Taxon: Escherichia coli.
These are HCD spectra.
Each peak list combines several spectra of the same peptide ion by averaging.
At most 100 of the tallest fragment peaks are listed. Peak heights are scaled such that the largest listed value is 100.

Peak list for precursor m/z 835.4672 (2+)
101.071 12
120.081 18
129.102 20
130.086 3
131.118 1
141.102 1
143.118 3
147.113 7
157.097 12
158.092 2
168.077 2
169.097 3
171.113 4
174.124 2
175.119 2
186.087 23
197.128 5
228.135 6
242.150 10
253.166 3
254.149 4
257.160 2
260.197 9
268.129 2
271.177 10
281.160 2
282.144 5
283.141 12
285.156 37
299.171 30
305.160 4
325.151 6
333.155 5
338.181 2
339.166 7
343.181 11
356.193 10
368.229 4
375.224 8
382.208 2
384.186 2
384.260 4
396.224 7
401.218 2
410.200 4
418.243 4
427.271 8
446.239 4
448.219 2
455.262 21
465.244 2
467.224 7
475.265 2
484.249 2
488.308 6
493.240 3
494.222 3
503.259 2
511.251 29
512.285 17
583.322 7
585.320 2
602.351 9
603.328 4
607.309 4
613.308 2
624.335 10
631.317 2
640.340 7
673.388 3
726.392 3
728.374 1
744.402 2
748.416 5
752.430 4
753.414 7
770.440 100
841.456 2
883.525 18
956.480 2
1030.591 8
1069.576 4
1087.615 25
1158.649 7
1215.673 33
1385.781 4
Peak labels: {"Q immonium": 101.071, "F immonium": 120.081, "a1": 129.102, "y1-NH3": 130.086, "int(PA-CO)": 141.102, "int(GI-CO)": 143.118, "y1": 147.113, "b1": 157.097, "int(QG-CO)": 158.092, "int(PA)": 169.097, "int(GI)": 171.113, "int(QG)": 186.087, "int(NL)": 228.135, "int(IGA)": 242.150, "a2": 257.160, "y2": 260.197, "b2-NH3": 268.129, "int(PAN)": 283.141, "b2": 285.156, "int(QGI)": 299.171, "b3-NH3": 325.151, "int(GAGF)": 333.155, "int(QGIG)": 356.193, "y3": 375.224, "int(IPAN)": 396.224, "a4": 427.271, "b4": 455.262, "y4": 488.308, "int(PANLD)": 511.251, "b5": 512.285, "b6": 583.322, "y5-NH3": 585.320, "y5": 602.351, "int(PANLDL)": 624.335, "b7": 640.340, "y6": 673.388, "y15-H2O++": 748.416, "y7-H2O": 752.430, "y7-NH3": 753.414, "y7": 770.440, "y8": 883.525, "y9": 1030.591, "y10": 1087.615, "y11": 1158.649, "y12": 1215.673, "y14": 1385.781}
Assignment: [+43.0058]-IQGIGAGFIPANLDLK
ID confidence: confident, 99%
Molecular formula: C76H124N20O22; Calculated monoisotopic mass: 1668.9199 Da; Share of listed intensity explained: 81%; Source protein: Cysteine synthase A (cysK, P0ABK5); Species: Escherichia coli